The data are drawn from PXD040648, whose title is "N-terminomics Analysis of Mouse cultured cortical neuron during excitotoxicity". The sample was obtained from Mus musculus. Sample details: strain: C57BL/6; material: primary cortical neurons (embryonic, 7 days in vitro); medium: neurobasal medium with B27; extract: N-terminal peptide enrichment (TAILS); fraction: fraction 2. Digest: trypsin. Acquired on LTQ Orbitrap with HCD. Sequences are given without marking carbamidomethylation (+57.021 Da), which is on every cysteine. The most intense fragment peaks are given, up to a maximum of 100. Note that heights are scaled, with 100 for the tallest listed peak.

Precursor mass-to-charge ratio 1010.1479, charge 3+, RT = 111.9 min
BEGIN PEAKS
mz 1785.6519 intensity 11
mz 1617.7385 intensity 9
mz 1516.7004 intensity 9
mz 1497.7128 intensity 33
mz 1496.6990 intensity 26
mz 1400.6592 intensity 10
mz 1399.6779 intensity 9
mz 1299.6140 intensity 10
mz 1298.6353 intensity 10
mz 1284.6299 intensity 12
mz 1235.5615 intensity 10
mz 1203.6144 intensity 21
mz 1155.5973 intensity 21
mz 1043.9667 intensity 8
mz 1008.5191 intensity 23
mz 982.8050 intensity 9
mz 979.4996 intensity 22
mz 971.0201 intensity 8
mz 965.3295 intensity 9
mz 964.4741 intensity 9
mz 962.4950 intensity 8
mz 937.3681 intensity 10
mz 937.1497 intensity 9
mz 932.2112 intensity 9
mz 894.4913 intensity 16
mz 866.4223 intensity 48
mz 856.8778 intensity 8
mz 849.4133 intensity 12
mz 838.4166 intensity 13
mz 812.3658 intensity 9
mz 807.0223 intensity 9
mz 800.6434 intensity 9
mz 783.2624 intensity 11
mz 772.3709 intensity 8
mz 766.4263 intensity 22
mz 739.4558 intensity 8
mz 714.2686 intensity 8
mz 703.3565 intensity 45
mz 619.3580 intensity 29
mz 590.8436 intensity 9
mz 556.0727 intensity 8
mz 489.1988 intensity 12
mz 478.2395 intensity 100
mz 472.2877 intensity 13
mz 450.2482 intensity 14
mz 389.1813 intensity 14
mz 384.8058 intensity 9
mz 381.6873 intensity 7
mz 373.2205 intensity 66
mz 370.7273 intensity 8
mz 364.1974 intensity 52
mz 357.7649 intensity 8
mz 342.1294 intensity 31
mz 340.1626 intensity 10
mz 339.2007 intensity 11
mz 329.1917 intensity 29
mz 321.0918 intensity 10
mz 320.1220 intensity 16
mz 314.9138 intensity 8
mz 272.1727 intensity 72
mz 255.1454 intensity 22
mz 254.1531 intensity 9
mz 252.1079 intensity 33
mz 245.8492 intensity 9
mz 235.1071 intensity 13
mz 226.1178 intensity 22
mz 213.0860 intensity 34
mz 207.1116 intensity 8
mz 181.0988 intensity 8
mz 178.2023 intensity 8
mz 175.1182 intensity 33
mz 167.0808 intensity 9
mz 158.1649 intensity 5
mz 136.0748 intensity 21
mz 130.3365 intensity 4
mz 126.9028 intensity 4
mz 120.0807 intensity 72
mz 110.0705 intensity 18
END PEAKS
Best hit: (+42.01)-ALHNPQYIFGDFSPDEFNQFFVTPR
Chance of being right: 99%
Molecular formula: C143H194N34O40
Protein match: Ubiquitin carboxyl-terminal hydrolase 10 (Usp10, P52479)
Residues: 2-26
Assigned peaks:
110.0705 → H immonium
120.0807 → F immonium
136.0748 → Y immonium
175.1182 → y1
207.1116 → int(FS-CO)
213.0860 → int(PD)
226.1178 → int(PQ)
235.1071 → int(FS)
252.1079 → int(HN)
255.1454 → y2-NH3
272.1727 → y2
320.1220 → int(FGD)
340.1626 → int(NPQ)
342.1294 → int(PDE)
364.1974 → b3
373.2205 → y3
389.1813 → int(PQY)
450.2482 → a4
472.2877 → y4
478.2395 → b4
489.1988 → int(PDEF)
619.3580 → y5
703.3565 → b6
766.4263 → y6
838.4166 → a7
866.4223 → b7
894.4913 → y7
979.4996 → b8
1008.5191 → y8
1155.5973 → y9
1284.6299 → y10
1298.6353 → b11
1399.6779 → y11
1496.6990 → y12
1497.7128 → y12 M+1